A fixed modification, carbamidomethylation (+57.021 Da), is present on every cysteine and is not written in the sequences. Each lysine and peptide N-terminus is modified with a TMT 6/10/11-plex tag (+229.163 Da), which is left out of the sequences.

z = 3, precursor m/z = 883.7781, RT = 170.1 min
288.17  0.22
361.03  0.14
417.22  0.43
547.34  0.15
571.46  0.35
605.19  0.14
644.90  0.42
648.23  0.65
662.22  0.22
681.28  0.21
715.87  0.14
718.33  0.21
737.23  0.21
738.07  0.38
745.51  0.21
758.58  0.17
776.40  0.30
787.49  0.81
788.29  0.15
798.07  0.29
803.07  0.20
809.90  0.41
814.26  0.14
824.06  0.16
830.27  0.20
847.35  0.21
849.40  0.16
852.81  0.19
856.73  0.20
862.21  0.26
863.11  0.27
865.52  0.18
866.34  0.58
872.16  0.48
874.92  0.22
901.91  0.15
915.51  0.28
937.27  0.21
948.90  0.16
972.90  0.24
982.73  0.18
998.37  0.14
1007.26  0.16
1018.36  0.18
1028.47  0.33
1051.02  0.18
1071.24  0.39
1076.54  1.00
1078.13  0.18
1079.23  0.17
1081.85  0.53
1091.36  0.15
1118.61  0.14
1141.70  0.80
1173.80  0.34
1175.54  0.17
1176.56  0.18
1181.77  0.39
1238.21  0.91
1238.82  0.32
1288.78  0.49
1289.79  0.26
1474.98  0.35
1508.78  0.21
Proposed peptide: IDVDAGDLIFWVNDAQCAEIR
Estimated confidence: confident, 99%
Mass error: +0.7 ppm; Share of listed intensity explained: 50%; Cleavages seen: 13 of 20; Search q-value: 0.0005; Protein match: TNF-receptor-associated factor 1 (PAPYR_4184, A0ABQ8UMT6); Organism: Paratrimastix pyriformis
Annotation:
288.17  y(2)
417.22  y(3)
648.23  y(5)
776.40  y(6)
847.35  y(7)
1076.54  y(9)
1175.54  y(10)
681.28  y(11)^2
1508.78  y(12)
915.51  b(7)
1028.47  b(8)
1141.70  b(9)
571.46  b(9)^2
1288.78  b(10)
644.90  b(10)^2
738.07  b(11)^2
787.49  b(12)^2
901.91  b(14)^2
1081.85  b(17)^2
1181.77  b(19)^2
1238.21  b(20)^2
1289.79  b(10) M+1

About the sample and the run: The sample was obtained from Paratrimastix pyriformis. Sample conditions: material: cells; tmt channels: differential centrifugation subcellular fractions (LOPIT). Digestion: trypsin. Fragmentation: CID; instrument: Orbitrap Fusion. Fragment masses are of low resolution, good to about 0.5 m/z.